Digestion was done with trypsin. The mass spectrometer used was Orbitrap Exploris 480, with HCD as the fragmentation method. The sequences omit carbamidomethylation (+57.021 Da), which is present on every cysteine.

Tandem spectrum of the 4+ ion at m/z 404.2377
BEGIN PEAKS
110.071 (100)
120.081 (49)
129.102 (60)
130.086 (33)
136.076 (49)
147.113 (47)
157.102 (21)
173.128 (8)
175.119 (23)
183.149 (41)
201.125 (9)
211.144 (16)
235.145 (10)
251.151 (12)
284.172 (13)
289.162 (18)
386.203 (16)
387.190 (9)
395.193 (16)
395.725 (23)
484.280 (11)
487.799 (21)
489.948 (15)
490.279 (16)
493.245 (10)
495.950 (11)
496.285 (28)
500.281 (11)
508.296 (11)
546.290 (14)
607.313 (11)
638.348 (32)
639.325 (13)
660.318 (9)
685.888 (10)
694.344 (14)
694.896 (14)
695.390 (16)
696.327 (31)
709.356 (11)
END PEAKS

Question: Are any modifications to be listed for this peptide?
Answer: Nope.

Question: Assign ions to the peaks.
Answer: 147.11 y1+, 284.17 y2+, 484.28 y4+, 500.28 y8++, 638.35 y10++, 694.90 y11++, 495.95 y12+++, 489.95 b12+++, 129.10 y1-H2O+, 130.09 y1-NH3+, 685.89 y11-H2O++, 110.07 immonium H, 136.08 immonium Y, 490.28 b12+++ iso1

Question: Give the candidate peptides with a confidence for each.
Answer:
#1 KPLYLHLHQSLHK 99%

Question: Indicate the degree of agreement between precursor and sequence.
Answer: Error in ppm: +0.9 (calculated m/z 404.2373).

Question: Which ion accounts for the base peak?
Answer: At m/z 110.071: immonium H, corresponding to the immonium ion of histidine.

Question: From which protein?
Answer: Axin interactor, dorsalization-associated protein (Aida, Q8C4Q6), residues 292 to 304.

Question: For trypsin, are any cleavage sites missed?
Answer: No.